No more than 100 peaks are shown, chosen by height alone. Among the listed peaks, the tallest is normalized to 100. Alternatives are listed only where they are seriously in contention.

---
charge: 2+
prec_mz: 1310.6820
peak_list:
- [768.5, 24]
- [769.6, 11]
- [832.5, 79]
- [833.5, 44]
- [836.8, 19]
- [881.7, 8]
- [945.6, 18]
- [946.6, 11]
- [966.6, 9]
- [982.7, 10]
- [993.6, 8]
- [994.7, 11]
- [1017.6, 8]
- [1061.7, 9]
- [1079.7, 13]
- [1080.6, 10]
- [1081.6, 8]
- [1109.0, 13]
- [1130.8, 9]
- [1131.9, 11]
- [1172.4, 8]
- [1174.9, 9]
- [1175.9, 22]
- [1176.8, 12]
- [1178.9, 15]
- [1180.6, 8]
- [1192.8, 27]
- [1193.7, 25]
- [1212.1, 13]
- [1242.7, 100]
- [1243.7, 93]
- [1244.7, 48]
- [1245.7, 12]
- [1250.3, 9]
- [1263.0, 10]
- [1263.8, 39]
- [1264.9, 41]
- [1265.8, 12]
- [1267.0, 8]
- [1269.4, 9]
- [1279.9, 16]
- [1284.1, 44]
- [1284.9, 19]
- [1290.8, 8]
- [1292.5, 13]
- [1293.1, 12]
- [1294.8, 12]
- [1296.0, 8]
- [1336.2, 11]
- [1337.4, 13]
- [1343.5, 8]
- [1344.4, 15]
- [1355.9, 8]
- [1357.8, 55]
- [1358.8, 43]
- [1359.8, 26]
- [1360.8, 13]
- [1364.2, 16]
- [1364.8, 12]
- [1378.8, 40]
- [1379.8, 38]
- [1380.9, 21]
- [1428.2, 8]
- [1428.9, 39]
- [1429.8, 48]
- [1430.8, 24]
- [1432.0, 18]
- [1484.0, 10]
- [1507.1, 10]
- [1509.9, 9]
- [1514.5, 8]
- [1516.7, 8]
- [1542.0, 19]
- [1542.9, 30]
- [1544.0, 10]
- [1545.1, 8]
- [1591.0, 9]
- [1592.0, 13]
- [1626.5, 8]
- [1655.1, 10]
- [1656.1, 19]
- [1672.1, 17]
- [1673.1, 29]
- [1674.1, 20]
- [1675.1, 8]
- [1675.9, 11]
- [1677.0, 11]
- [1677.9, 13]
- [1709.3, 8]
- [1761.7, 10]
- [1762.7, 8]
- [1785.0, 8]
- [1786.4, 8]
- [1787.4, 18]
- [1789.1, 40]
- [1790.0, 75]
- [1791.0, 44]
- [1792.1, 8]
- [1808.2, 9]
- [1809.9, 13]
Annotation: 832.5 = y8 | 945.6 = y9 | 1242.7 = y12 | 1357.8 = y13 | 1428.9 = y14 | 1542.0 = y15 | 1655.1 = y16 | 966.6 = b10 | 1079.7 = b11 | 1192.8 = b12 | 1263.8 = b13 | 1378.8 = b14 | 1675.9 = b17 | 1789.1 = b18 | 1061.7 = b11-H2O | 833.5 = y8+i | 946.6 = y9+i | 1080.6 = b11+i | 1193.7 = b12+i | 1243.7 = y12+i | 1358.8 = y13+i | 1379.8 = b14+i | 1677.0 = b17+i
Putative peptide: GAAAPLDLQELLADPEALPGAM[+15.9949]ELAK - 0.90
Mods: oxidation on M22 | Formula: C115H190N28O39S | Calculated mass: 2619.3466 Da | Bonds covered: 7 of 25 | Protein: CoA carboxyltransferase N-terminal domain-containing protein (CHLRE_12g484000v5, A0A2K3D1L8) | Protein positions: 402-427 | Taxon: Chlamydomonas reinhardtii | Precursor neutral mass: 2619.349 Da

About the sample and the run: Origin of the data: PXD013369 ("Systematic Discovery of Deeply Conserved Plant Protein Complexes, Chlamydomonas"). Derived from Chlamydomonas reinhardtii. Recorded for this sample: run type: fraction series; strain: UTEX 2337 (cell wall-less); material: whole cells; extract: nuclear extract (CelLytic PN kit); method: size exclusion fractionation (BioSep-SEC-s4000), Orbitrap Fusion; fraction: 27. The proteins were cleaved with trypsin. Fragment masses are of low resolution, good to about 0.5 m/z.